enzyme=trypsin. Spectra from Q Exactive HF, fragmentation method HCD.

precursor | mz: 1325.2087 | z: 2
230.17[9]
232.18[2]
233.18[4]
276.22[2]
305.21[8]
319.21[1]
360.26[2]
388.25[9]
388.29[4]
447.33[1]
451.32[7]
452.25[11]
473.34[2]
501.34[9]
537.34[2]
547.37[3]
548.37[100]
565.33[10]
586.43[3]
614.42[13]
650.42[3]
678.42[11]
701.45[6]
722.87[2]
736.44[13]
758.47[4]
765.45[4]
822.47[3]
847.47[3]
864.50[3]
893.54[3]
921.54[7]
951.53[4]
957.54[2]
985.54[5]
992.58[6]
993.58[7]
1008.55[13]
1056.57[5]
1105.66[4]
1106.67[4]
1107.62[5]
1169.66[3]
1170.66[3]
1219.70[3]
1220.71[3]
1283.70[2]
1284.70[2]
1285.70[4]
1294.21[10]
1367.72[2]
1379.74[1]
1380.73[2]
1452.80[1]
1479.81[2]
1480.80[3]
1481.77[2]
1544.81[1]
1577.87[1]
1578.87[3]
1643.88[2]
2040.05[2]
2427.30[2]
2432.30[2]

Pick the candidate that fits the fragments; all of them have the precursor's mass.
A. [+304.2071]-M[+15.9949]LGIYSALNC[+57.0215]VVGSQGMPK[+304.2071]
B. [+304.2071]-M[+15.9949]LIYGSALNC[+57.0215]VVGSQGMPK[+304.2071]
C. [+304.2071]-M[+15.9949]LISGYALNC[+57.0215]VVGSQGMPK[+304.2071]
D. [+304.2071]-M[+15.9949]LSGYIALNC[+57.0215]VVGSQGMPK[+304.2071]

The answer is C. How many b and y ions does each candidate match? 13 for A, 14 for B, 16 for C and 13 for D.

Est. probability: 99%
Fragment ions: 548.37 is y2; 736.44 is y4; 1008.55 is y7; 614.42 is b3-64; 678.42 is b3; 452.25 is b1; 565.33 is b2; 501.34 is b2-64; 305.21 is tag ion; 451.32 is y1; 993.58 is b7-64 13C; 921.54 is b6-64; 992.58 is b7-64; 701.45 is b4-64; 1107.62 is y8; 1056.57 is b7; 985.54 is b6; 765.45 is b4; 1106.67 is b8-64 13C; 1105.66 is b8-64; 758.47 is b5-64; 951.53 is y6; 864.50 is y5; 650.42 is a3; 847.47 is y5-17; 1170.66 is b8 13C; 822.47 is b5; 1220.71 is b9-64 13C; 1169.66 is b8; 1219.70 is b9-64; 537.34 is a2; 1380.73 is b10-64 13C; 1284.70 is b9 13C; 957.54 is a6; 1283.70 is b9; 1577.87 is b12-64; 1379.74 is b10-64